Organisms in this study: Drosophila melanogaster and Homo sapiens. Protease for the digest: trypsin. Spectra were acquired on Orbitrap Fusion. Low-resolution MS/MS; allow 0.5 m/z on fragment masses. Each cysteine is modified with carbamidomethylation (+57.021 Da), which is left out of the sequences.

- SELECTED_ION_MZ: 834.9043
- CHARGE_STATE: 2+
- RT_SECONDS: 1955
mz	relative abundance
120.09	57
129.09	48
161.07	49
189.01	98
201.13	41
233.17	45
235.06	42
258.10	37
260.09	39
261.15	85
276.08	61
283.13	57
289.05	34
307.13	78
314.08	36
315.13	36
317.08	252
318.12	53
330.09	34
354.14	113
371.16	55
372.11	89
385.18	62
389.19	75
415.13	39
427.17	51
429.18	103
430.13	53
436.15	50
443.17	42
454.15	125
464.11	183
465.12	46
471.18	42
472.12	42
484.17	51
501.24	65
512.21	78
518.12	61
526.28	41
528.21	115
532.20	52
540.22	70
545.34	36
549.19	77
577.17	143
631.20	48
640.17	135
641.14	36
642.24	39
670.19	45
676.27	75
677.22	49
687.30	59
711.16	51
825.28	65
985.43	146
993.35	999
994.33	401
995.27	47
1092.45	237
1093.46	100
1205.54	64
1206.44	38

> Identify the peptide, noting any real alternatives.
GMQFLVPANAWFCK
Estimated probability: 99%

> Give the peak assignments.
F immonium: 120.09
y1-H2O: 129.09
a2: 161.07
b2: 189.01
y2: 307.13
b3: 317.08
y3: 454.15
b4: 464.11
b4 iso1: 465.12
a5: 549.19
b5: 577.17
y4: 640.17
y4 iso1: 641.14
b6: 676.27
y5: 711.16
y6: 825.28
y8: 993.35
y8 iso1: 994.33
y9: 1092.45
y9 iso1: 1093.46
y10: 1205.54
y10 iso1: 1206.44

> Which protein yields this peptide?
Zinc finger matrin-type protein CG9776 (CG9776, Q9V468, Drosophila melanogaster), residues 536 to 549; the same sequence is also encoded elsewhere (other genes: 1).

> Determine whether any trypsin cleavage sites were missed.
None were missed.

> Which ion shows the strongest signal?
The peak at m/z 993.35 is y8: the last 8 residues (PANAWFCK), charge 1+.